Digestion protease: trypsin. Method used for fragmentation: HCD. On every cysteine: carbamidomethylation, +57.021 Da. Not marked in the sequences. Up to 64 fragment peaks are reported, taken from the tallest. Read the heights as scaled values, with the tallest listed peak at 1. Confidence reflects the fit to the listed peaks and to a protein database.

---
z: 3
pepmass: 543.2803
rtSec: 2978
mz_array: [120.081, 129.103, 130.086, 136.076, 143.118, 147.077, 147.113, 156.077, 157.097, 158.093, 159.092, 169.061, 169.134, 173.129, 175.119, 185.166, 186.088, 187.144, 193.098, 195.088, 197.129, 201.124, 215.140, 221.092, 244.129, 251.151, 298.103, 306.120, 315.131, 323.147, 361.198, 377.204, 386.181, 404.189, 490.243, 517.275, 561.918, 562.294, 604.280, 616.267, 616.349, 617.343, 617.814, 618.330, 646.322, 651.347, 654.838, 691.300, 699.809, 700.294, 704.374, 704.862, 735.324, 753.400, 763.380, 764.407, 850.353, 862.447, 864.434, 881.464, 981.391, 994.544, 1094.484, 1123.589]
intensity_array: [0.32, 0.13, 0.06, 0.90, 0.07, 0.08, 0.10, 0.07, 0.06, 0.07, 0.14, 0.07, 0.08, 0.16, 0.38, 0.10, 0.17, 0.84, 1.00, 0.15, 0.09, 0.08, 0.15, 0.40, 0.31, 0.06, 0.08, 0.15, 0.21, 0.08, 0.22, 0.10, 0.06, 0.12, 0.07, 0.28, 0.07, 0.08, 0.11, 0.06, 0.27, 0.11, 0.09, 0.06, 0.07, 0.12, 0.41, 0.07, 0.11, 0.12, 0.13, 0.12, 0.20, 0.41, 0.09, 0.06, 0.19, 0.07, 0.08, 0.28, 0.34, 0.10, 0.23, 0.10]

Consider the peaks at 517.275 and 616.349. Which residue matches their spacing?
Taking the difference yields 99.074, in agreement with valine (V), residue mass 99.068.

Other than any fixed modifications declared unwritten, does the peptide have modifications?
No modification to report.

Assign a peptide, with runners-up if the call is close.
GYVGQELQHVLNDR
Conf.: 99%

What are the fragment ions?
193.098 (a2) | 136.076 (imm. Y) | 654.838 (y11²⁺) | 753.400 (y6) | 221.092 (b2) | 175.119 (y1) | 881.464 (y7) | 517.275 (y4) | 616.349 (y5) | 315.131 (int. GQE) | 186.088 (int. GQ) | 129.103 (int. VG-CO) | 704.374 (y12²⁺) | 404.189 (y3) | 994.544 (y8) | 377.204 (y6²⁺) | 1123.589 (y9) | 617.814 (y10-NH3²⁺) | 864.434 (y7-NH3) | 562.294 (y9²⁺) | 646.322 (y11-NH3²⁺) | 158.093 (y1-NH3) | 157.097 (int. VG) | 386.181 (y3-H2O) | 616.267 (b6-H2O)